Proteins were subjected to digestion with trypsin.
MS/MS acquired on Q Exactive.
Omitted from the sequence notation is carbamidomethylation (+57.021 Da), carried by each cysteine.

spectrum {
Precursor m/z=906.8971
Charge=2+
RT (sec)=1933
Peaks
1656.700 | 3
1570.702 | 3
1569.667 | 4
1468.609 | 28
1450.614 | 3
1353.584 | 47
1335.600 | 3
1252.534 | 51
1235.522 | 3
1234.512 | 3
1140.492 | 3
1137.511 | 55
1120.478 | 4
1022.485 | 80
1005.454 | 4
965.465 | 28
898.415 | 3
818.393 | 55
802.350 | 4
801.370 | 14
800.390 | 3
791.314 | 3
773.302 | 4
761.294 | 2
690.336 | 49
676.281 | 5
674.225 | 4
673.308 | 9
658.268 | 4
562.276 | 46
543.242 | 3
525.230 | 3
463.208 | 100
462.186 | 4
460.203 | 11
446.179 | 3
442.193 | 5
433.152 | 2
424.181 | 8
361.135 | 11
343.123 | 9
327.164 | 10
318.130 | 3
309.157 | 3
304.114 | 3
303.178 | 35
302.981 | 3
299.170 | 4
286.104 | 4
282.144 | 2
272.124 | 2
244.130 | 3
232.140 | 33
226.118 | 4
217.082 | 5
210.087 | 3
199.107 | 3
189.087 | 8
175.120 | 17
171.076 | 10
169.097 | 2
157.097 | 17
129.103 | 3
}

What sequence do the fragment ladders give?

The neutral mass of the precursor (m/z 906.8971, 2+) is 1811.780 Da.

For the y series, read from the C-terminus and start from water plus a proton (19.018):
y1 175.120: +156.102 = R
y2 232.140: +57.020 = G
y3 303.178: +71.038 = A
y4 463.208: +160.030 = C(+57.02)
y5 562.276: +99.068 = V
y6 690.336: +128.060 = Q
y7 818.393: +128.057 = Q
y8 965.465: +147.072 = F
y9 1022.485: +57.020 = G
y10 1137.511: +115.026 = D
y11 1252.534: +115.023 = D
y12 1353.584: +101.050 = T
y13 1468.609: +115.025 = D
y14 1569.667: +101.058 = T
y15 1656.700: +87.033 = S
Between the last y ion and the whole peptide (MH+): 156.09 = a gap, perhaps R, or G + V

b ladder from the N-terminus, baseline proton = 1.007:
b ion 157.097: +156.090 = a gap, perhaps R, or G + V
b ion 244.130: +87.033 = S
b ion 460.203: +216.073 = a gap, perhaps D + T, or E + S
b ion 676.281: +216.078 = a gap, perhaps D + T, or E + S
b ion 791.314: +115.033 = D

What the steps support is (156.090 Da)STDTDDGFQQVCAGR; they leave the rest open.

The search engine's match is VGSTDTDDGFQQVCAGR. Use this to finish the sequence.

- VG: calculated 156.090, observed 156.090
The whole peptide comes to 1811.774 Da, against 1811.780 measured.

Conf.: 99%
Interpreted peaks:
129.103	a2
157.097	b2
171.076	internal ST-H2O
175.120	y1
189.087	internal ST
217.082	internal TD
226.118	b3-H2O
232.140	y2
244.130	b3
286.104	internal STD-H2O
303.178	y3
304.114	internal STD
318.130	internal TDT
327.164	b4-H2O
361.135	internal GSTD
442.193	b5-H2O
446.179	y4-NH3
460.203	b5
463.208	y4
543.242	b6-H2O
562.276	y5
658.268	b7-H2O
673.308	y6-NH3
676.281	b7
690.336	y6
773.302	b8-H2O
791.314	b8
801.370	y7-NH3
818.393	y7
965.465	y8
1005.454	y9-NH3
1022.485	y9
1120.478	y10-NH3
1137.511	y10
1235.522	y11-NH3
1252.534	y11
1353.584	y12
1450.614	y13-H2O
1468.609	y13
1569.667	y14
1656.700	y15